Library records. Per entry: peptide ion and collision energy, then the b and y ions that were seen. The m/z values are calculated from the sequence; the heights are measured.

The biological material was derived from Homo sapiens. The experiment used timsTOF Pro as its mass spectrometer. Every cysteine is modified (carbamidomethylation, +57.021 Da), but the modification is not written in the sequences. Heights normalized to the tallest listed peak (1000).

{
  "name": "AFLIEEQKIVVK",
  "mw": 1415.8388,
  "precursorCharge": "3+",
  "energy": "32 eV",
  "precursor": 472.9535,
  "mz": [972.572, 843.530, 714.487, 586.429, 458.334, 445.281],
  "height": [1000, 879, 289, 434, 832, 735],
  "ion": ["y8", "y7", "y6", "y5", "y4", "b4"]
}

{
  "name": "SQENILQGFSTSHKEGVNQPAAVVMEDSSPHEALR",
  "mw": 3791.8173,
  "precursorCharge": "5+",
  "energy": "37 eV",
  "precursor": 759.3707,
  "mz": [1271.568, 1162.567, 1140.528, 1118.537, 1043.003, 1011.485, 896.458, 854.920, 809.426, 770.875, 735.356, 722.394, 685.822, 685.352, 636.288, 572.267, 313.174, 288.203],
  "height": [308, 662, 338, 669, 431, 477, 362, 654, 631, 500, 669, 531, 1000, 423, 877, 415, 677, 523],
  "ion": ["y11", "b22²⁺", "y10", "y21²⁺", "b19²⁺", "y9", "y8", "y16²⁺", "y7", "y14²⁺", "y13²⁺", "y6", "y12²⁺", "b6", "y11²⁺", "b5", "y5²⁺", "y2"]
}

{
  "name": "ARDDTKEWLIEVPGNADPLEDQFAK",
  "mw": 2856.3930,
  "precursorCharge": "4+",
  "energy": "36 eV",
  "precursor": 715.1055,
  "mz": [1456.743, 1357.675, 1115.548, 1062.510, 1002.464, 947.483, 862.934, 850.430, 816.385, 737.346, 728.875, 687.342, 679.341, 614.820, 608.304, 559.247, 558.278, 501.736, 474.245, 458.199],
  "height": [380, 400, 353, 593, 300, 253, 327, 520, 193, 433, 247, 433, 273, 1000, 493, 493, 660, 586, 393, 760],
  "ion": ["b12", "b11", "b9", "y9", "b8", "y8", "b15²⁺", "y7", "b7", "y6", "b12²⁺", "b6", "b11²⁺", "b10²⁺", "y5", "b5", "b9²⁺", "b8²⁺", "y8²⁺", "b4"]
}

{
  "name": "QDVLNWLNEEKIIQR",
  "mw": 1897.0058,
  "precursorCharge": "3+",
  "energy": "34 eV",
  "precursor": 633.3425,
  "mz": [1328.732, 1142.653, 1029.569, 915.526, 786.483, 778.433, 721.891, 664.870, 657.441, 571.830, 529.346, 456.245, 416.262],
  "height": [294, 336, 541, 404, 514, 1000, 555, 644, 151, 630, 808, 767, 671],
  "ion": ["y10", "y9", "y8", "y7", "y6", "y12²⁺", "y11²⁺", "y10²⁺", "y5", "y9²⁺", "y4", "b4", "y3"]
}

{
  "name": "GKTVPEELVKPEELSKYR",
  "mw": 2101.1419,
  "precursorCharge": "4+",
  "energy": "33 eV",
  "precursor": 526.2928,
  "mz": [1149.626, 1021.531, 924.479, 858.962, 810.436, 795.436, 745.914, 681.393, 666.393, 654.364, 575.317, 553.309, 511.269],
  "height": [561, 699, 431, 805, 715, 423, 659, 846, 911, 577, 1000, 846, 959],
  "ion": ["y9", "y8", "y7", "y14²⁺", "y13²⁺", "y6", "y12²⁺", "y11²⁺", "y5", "b12²⁺", "y9²⁺", "y4", "y8²⁺"]
}

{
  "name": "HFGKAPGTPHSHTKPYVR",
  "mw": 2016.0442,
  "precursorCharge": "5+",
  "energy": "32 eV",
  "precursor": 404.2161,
  "mz": [1124.596, 987.537, 900.505, 763.446, 742.381, 662.398, 611.328, 541.288, 534.303, 447.235, 285.135],
  "height": [580, 750, 370, 920, 90, 550, 980, 560, 970, 1000, 500],
  "ion": ["y9", "y8", "y7", "y6", "b14²⁺", "y5", "y10²⁺", "b5", "y4", "b9²⁺", "b2"]
}